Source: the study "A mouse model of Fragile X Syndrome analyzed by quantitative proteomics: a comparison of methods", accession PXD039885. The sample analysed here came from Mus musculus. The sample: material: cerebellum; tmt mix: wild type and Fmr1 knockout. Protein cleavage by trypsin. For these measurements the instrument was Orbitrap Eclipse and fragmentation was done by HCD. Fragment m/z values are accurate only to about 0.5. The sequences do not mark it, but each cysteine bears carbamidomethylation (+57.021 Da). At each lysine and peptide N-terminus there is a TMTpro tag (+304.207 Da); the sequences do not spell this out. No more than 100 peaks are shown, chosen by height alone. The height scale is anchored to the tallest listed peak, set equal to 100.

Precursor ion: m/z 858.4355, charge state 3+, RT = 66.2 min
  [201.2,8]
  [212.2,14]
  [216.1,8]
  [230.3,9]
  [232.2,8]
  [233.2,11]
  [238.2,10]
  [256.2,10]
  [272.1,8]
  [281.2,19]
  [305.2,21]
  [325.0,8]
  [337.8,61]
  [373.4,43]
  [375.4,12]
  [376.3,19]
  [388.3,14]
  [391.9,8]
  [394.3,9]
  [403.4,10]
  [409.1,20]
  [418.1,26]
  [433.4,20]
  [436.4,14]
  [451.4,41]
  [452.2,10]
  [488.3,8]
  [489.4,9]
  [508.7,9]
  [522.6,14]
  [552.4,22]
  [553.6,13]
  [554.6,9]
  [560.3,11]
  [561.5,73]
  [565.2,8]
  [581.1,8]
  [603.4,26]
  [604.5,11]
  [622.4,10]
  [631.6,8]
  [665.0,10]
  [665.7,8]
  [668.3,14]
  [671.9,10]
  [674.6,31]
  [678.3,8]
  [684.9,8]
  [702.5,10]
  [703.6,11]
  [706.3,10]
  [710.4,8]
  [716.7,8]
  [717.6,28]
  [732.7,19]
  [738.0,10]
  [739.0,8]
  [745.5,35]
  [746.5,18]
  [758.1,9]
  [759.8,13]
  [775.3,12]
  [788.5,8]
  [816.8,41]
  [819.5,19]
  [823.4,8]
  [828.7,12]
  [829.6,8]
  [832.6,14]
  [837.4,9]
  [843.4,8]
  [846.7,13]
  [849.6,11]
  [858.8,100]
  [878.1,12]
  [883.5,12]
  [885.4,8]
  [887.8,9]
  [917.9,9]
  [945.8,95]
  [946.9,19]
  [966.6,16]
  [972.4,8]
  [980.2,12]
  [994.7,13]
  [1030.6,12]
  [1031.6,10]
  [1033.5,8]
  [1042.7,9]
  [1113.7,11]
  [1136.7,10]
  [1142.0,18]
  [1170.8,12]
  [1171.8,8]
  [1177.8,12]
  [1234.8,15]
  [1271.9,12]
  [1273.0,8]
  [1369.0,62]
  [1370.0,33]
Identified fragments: 232.2 y2 +GR, 436.4 y4 +GF, 622.4 y5 +W, 883.5 y7 +NM(+15.99), 1030.6 y8 +F, 1177.8 y9 +F, 1234.8 y10 +G, 433.4 b1 +Q, 561.5 b2 +Q, 674.6 b3 +L, 337.8 b3^2+, 745.5 b4 +A, 816.8 b5 +A, 945.8 b6 +E, 1042.7 b7 +P, 746.5 b4 iso1, 946.9 b6 iso1, 1031.6 y8 iso1
Interpretation: QQLAAEPVPTGFFNM(+15.99)WGFGR
How sure: very high
Share of listed intensity explained: 30%; Cleavages seen: 14 of 19; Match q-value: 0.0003; Species: Mus musculus; Precursor neutral mass: 2572.285 Da